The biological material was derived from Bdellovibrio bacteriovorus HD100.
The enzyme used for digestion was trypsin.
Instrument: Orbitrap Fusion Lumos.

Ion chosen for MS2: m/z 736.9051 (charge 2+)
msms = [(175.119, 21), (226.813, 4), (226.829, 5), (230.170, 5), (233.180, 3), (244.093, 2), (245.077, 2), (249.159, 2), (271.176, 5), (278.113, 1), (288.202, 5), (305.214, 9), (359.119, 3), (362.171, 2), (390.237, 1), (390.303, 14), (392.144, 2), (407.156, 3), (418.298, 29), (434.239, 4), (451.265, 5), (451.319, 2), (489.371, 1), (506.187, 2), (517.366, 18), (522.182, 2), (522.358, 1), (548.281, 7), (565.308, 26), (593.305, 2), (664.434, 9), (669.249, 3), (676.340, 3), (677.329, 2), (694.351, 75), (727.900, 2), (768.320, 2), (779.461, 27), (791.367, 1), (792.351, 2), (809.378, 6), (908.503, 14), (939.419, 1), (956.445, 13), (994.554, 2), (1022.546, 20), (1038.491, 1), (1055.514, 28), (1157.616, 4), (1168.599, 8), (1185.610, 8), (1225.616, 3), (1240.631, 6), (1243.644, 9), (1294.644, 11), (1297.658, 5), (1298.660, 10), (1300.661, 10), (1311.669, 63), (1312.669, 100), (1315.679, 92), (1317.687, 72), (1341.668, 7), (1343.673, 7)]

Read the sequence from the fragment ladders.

The precursor's neutral mass is 1471.796 Da, given m/z 736.9051 and charge 2+.

y ladder as read from the C-terminus, with water plus a proton (19.018) as the base:
y1 175.119: +156.101 = R
y2 288.202: +113.083 = L/I
y3 451.265: +163.063 = Y
y4 565.308: +114.043 = N
y5 694.351: +129.043 = E
y6 809.378: +115.027 = D
y7 956.445: +147.067 = F
y8 1055.514: +99.069 = V
Beyond the last y ion, up to the whole peptide (MH+): 417.29 = L/I with the terminal +304.21

Reading from the N-terminal end, the b series starts at a proton (1.007):
b1 418.298: +417.291 = L/I with the terminal +304.21
b2 517.366: +99.068 = V
b3 664.434: +147.068 = F
b4 779.461: +115.027 = D
b5 908.503: +129.042 = E
b6 1022.546: +114.043 = N
b7 1185.610: +163.064 = Y
Subtracting water and the last b ion from MH+: 269.18 = perhaps L/I + R (order unknown)

The peptide assignment is (tmtpro)-IVFDENYIR, for which the calculated mass is 1471.800 Da. Note that the steps do not separate L from I.

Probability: 0.99
Peak labels: 175.119 [y1] | 288.202 [y2] | 451.265 [y3] | 565.308 [y4] | 694.351 [y5] | 809.378 [y6] | 956.445 [y7] | 1055.514 [y8] | 418.298 [b1] | 517.366 [b2] | 664.434 [b3] | 779.461 [b4] | 908.503 [b5] | 1022.546 [b6] | 1185.610 [b7] | 271.176 [y2-NH3] | 434.239 [y3-NH3] | 548.281 [y4-NH3] | 676.340 [y5-H2O] | 677.329 [y5-NH3] | 791.367 [y6-H2O] | 792.351 [y6-NH3] | 939.419 [y7-NH3] | 1038.491 [y8-NH3] | 390.303 [a1] | 489.371 [a2] | 994.554 [a6] | 1157.616 [a7] | 727.900 [prec-H2O++] | 244.093 [internal-EN] | 245.077 [internal-DE] | 278.113 [internal-NY] | 359.119 [internal-DEN] | 362.171 [internal-VFD] | 392.144 [internal-FDE] | 407.156 [internal-ENY] | 506.187 [internal-FDEN] | 522.182 [internal-DENY] | 305.214 [tag ion]